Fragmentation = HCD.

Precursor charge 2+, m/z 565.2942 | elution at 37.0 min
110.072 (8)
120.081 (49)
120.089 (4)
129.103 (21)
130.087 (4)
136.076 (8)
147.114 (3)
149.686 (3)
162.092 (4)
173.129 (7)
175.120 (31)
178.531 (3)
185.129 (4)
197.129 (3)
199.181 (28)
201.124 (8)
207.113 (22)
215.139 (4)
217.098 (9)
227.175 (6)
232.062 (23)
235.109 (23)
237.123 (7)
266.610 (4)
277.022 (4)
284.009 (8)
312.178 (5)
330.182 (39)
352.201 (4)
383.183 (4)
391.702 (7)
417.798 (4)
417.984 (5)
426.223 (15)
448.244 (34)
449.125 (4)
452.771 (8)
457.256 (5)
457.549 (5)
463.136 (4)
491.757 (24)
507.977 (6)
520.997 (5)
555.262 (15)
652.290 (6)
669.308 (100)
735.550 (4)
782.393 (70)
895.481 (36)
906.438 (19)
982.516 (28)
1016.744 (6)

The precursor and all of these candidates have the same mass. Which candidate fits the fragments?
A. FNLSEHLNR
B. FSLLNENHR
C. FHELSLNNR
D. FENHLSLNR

Answer B: FSLLNENHR.

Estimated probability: 0.99
Peaks accounted for:
immonium H 110.072
immonium F 120.081
SL-CO internal 173.129
y1 175.120
LL-CO internal 199.181
SL internal 201.124
a2 207.113
b2-H2O 217.098
LL internal 227.175
b2 235.109
y2 312.178
b3-H2O 330.182
y6-NH3++ 383.183
y6++ 391.702
y3 426.223
y7++ 448.244
y8++ 491.757
y4 555.262
y5-NH3 652.290
y5 669.308
y6 782.393
y7 895.481
y8 982.516